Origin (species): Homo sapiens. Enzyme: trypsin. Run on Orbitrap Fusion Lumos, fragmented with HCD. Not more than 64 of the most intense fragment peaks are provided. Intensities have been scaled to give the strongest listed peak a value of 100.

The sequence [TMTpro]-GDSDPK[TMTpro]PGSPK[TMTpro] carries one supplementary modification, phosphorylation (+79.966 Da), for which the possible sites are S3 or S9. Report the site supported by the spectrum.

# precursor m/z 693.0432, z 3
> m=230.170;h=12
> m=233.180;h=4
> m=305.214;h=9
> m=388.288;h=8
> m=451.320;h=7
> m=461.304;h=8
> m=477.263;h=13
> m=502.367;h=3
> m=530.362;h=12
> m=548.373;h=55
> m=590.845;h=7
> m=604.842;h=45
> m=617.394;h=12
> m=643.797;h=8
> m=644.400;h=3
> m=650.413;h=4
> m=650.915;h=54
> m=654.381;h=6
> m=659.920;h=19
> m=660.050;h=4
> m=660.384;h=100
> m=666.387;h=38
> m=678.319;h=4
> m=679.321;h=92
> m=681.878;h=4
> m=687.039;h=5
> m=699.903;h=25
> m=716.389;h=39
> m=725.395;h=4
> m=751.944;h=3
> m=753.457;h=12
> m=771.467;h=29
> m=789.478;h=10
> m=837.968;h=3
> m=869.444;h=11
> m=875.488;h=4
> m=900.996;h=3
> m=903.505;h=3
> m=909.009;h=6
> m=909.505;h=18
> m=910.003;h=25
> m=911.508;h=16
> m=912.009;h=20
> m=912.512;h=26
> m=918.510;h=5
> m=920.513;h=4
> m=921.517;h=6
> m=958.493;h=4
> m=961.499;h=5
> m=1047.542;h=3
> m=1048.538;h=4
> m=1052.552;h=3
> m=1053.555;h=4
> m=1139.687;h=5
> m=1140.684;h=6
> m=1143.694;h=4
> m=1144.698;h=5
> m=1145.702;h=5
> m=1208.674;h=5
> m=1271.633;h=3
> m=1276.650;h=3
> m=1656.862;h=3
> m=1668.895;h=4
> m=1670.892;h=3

Ion evidence (b(6)(2+) at 604.842, b(4) at 679.321 and y(7)(2+) at 699.903) fits S9, not S3. The modification resides on S9; written in full, [TMTpro]-GDSDPK[TMTpro]PGS[Phospho]PK[TMTpro].

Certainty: 0.99
Annotated peaks: 451.320 (y(1)), 548.373 (y(2)), 869.444 (y(5)), 699.903 (y(7)(2+)), 477.263 (b(2)), 679.321 (b(4)), 1208.674 (b(6)), 604.842 (b(6)(2+)), 681.878 (b(8)(2+)), 530.362 (y(2)-H2O), 617.394 (y(3)-H3PO4), 771.467 (y(5)-H3PO4), 650.915 (y(7)-H3PO4(2+)), 751.944 (y(9)-H3PO4(2+)), 716.389 (b(9)-H3PO4(2+)), 660.384 (prec-H3PO4(3+)), 687.039 (prec-H2O(3+)), 305.214 (intact tag)